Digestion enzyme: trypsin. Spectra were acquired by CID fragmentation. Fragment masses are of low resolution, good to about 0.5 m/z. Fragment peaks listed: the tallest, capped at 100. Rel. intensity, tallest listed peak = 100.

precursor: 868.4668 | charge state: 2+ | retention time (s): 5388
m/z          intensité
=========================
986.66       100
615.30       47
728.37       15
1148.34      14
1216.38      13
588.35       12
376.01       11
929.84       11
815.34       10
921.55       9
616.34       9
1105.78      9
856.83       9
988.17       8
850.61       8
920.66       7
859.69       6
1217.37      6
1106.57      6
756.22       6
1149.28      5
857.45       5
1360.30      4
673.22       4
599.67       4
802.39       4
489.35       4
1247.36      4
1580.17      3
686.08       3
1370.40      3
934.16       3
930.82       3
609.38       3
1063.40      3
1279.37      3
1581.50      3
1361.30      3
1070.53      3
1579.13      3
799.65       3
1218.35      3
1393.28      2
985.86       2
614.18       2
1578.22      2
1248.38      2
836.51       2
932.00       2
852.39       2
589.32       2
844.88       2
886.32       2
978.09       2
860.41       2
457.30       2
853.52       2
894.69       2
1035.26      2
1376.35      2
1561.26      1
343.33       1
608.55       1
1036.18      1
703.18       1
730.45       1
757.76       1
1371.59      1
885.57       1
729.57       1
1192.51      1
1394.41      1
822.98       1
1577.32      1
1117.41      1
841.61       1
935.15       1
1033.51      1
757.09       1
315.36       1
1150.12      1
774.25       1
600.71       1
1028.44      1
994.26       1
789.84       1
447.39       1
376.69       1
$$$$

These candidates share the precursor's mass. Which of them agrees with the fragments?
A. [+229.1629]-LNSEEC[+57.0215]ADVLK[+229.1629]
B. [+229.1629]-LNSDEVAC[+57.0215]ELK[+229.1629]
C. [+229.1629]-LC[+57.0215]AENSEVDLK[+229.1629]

Answer: A, [+229.1629]-LNSEEC[+57.0215]ADVLK[+229.1629].

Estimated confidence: 0.99
Labelled peaks: {"376.01": "y1", "489.35": "y2", "588.35": "y3", "1063.40": "y7", "1279.37": "y9", "673.22": "b4", "802.39": "b5", "1148.34": "b8", "1247.36": "b9", "756.22": "y5-H2O", "589.32": "y3 isotope", "757.09": "y5-H2O isotope", "1149.28": "b8 isotope", "1248.38": "b9 isotope"}